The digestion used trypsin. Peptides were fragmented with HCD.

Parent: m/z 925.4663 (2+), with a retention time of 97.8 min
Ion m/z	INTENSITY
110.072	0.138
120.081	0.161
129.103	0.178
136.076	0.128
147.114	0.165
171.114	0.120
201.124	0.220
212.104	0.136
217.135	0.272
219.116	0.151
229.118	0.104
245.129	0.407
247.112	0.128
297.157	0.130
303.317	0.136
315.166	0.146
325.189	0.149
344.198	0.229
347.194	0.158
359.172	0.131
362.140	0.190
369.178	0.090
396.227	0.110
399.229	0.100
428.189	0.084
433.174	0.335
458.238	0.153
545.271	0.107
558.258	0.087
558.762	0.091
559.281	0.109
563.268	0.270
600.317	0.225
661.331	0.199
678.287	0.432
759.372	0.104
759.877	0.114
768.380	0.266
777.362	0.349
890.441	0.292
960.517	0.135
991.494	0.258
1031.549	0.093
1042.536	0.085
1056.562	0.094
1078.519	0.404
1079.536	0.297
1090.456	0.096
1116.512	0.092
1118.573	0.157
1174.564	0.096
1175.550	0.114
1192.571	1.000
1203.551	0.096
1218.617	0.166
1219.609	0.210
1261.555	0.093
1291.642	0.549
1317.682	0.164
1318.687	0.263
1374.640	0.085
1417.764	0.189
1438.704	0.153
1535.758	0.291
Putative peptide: ISNPFVNSTLVDTDAEK
Certainty: 99%
Next best: none close
Formula: C80H128N20O30 | Calculated monoisotopic mass: 1848.9105 Da | Error: +4.1 ppm | Intensity explained: 60% | Bond coverage: 13 of 16 | Order taken from the database: I1-S2, T13-D14, A15-E16
Matched peaks:
147.114,y1
347.194,y3
563.268,y5
678.287,y6
777.362,y7
890.441,y8
991.494,y9
1078.519,y10
1192.571,y11
1291.642,y12
1438.704,y13
1535.758,y14
768.380,y14 2+
201.124,b2
315.166,b3
559.281,b5
129.103,y1-H2O
1174.564,y11-H2O
1175.550,y11-NH3
759.372,y14-H2O 2+
759.877,y14-NH3 2+
297.157,b3-H2O
212.104,internal NP
217.135,internal PF-CO
245.129,internal PF
344.198,internal PFV
359.172,internal NPF
458.238,internal NPFV
545.271,internal PFVNS
120.081,Imm-F